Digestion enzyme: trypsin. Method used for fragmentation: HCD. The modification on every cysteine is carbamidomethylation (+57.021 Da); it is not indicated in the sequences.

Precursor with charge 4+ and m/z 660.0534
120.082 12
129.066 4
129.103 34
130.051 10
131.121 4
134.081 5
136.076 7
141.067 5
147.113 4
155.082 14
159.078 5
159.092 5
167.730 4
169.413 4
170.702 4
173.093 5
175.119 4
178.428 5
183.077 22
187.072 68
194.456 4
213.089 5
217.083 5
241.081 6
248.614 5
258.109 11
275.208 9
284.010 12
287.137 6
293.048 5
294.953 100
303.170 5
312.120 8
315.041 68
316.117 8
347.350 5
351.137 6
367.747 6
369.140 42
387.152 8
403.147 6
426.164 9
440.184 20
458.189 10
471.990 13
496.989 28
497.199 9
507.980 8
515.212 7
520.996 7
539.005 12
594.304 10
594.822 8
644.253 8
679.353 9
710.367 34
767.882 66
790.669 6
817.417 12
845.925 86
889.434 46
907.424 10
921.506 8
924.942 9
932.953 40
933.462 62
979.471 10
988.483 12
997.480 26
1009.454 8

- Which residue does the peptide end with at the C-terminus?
  K (lysine).

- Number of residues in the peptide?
  A total of 24 residues.

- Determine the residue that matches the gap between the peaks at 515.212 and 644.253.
  The distance between the peaks is 129.041, which fits the residue mass of glutamate (E), 129.043.

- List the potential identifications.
  EAEGAGEESSGVDTMTHNNFWLKK (99%)

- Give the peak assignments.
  {"147.113": "y1 +K", "275.208": "y2 +K", "710.367": "y11++", "767.882": "y12++ +D", "817.417": "y13++ +V", "845.925": "y14++ +G", "889.434": "y15++ +S", "932.953": "y16++ +S", "997.480": "y17++ +E", "387.152": "b4", "458.189": "b5 +A", "515.212": "b6 +G", "644.253": "b7 +E", "129.103": "y1-H2O", "183.077": "b2-H2O", "312.120": "b3-H2O", "369.140": "b4-H2O", "440.184": "b5-H2O", "497.199": "b6-H2O", "173.093": "a2", "129.066": "internal-GA", "159.078": "internal-EG-CO", "187.072": "internal-EG", "217.083": "internal-ES", "258.109": "internal-AEG", "316.117": "internal-GEE", "403.147": "internal-GEES", "120.082": "imm. F", "159.092": "imm. W", "933.462": "y16++ 13C"}